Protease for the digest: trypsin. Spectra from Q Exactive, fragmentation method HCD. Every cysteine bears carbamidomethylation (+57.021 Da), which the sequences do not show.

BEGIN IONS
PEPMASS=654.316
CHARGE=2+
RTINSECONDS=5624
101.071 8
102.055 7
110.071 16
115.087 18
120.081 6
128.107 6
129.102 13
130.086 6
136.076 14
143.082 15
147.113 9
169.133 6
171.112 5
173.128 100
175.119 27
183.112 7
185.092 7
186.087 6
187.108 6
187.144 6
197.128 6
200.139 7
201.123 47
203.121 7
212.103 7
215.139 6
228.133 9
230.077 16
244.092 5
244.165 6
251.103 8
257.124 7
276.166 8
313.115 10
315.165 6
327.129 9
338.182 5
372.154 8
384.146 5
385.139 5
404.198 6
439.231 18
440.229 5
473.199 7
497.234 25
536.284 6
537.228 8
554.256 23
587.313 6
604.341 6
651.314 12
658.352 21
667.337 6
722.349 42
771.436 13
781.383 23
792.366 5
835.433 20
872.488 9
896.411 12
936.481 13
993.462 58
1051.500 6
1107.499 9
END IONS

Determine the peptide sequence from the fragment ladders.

Neutral mass 1306.617 Da (precursor m/z 654.316, 2+).

From a start of water plus a proton (19.018), the y ions read from the C-terminal end:
y1 175.119: +156.101 = R
y2 276.166: +101.047 = T
y4 536.284: +260.118 = a gap consistent with L/I + M(+15.99), or P + Y
y5 651.314: +115.030 = D
y6 722.349: +71.035 = A
y7 835.433: +113.084 = L/I
y8 936.481: +101.048 = T
y9 1051.500: +115.019 = D
From the final y ion to the whole peptide (MH+): 256.12 = perhaps Q + Q

Start at 1.007 (a proton) and follow the b series from the N-terminus:
b2 143.082: +142.075 = perhaps A + A
b3 257.124: +114.042 = N
b4 372.154: +115.030 = D
b5 473.199: +101.045 = T

Putting the steps together: {142.075}NDTLAD{260.118}TR. This is not a full sequence. I and L are not distinguished.

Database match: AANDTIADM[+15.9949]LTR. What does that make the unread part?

- AA: calculated 142.074, observed 142.075
- M[+15.9949]L: calculated 260.119, observed 260.118
Its calculated mass is 1306.619 Da, and the precursor gives 1306.617.

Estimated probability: 99%
Assignments: y(1) 175.12, y(2) 276.17, y(4) 536.28, y(5) 651.31, y(6) 722.35, y(7) 835.43, y(8) 936.48, y(9) 1051.50, b(2) 143.08, b(3) 257.12, b(4) 372.15, b(5) 473.20, y(5)-CH4SO 587.31, y(6)-CH4SO 658.35, y(7)-CH4SO 771.44, y(8)-CH4SO 872.49, a(2) 115.09